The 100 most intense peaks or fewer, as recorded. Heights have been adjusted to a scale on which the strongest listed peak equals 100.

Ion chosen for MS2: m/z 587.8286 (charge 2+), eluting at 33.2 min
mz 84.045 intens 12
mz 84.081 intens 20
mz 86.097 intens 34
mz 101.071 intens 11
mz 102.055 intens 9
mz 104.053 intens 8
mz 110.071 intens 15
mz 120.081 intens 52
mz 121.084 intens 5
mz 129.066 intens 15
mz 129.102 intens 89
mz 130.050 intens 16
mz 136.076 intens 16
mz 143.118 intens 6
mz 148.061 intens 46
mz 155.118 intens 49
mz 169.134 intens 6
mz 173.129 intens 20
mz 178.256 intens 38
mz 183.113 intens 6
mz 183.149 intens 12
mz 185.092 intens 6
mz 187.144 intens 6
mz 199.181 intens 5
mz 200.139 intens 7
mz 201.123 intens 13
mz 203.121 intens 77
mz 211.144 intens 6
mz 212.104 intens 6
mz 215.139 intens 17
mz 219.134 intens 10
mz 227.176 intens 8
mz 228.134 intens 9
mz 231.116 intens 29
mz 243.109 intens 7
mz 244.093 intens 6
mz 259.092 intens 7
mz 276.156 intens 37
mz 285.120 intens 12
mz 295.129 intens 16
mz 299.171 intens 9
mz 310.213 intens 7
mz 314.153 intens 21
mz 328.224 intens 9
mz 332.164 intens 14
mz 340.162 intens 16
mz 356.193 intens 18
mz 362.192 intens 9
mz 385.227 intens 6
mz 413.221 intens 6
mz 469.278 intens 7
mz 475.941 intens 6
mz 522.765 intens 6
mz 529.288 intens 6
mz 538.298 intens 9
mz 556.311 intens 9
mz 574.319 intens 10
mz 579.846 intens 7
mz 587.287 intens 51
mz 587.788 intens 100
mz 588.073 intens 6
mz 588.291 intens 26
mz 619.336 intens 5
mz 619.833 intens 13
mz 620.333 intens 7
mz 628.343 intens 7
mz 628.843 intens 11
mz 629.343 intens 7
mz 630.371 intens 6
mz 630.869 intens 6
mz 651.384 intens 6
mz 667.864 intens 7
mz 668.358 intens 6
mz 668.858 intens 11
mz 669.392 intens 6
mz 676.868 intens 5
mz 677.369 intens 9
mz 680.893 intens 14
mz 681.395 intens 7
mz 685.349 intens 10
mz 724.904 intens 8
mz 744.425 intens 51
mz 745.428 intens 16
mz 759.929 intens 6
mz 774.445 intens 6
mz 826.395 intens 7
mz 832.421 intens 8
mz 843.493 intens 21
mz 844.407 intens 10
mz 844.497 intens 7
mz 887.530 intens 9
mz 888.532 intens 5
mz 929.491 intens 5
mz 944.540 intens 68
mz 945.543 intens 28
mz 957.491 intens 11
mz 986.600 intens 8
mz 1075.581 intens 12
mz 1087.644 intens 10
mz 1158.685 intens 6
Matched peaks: 148.061 y1 +E, 276.156 y2 +K, 574.319 y5 +NAI, 744.425 y7 +GI, 843.493 y8 +V, 944.540 y9 +T, 1075.581 y10 +M, 538.298 y10++, 231.116 b2 +VM, 332.164 b3 +T, 130.050 y1-H2O, 556.311 y5-H2O, 669.392 y6-H2O, 529.288 y10-H2O++, 314.153 b3-H2O, 413.221 b4-H2O, 203.121 a2, 299.171 INA internal, 356.193 GINA internal, 84.045 Imm-E-H2O, 84.081 Imm-K-NH3, 86.097 Imm-L/I, 102.055 Imm-E, 104.053 Imm-M, 745.428 y7 isotope, 844.497 y8 isotope, 945.543 y9 isotope
Proposed peptide: VMTVGINAIKE, probability 99%
Molecular formula: C51H91N13O16S; Monoisotopic mass: 1173.6427 Da; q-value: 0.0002; Source protein: Protein SDA1 homolog (SDAD1, Q9NVU7); Residues: 390-400; Residues the ladder does not order: G5-I6, N7-I9

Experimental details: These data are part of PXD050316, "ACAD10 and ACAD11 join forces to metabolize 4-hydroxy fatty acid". Biological source: Homo sapiens. Sample conditions: material: cell lysate affinity pull-down; extract: anti-HA pull-down. Digestion was done with Glu-C. For these measurements the instrument was Orbitrap Fusion Lumos and fragmentation was done by HCD.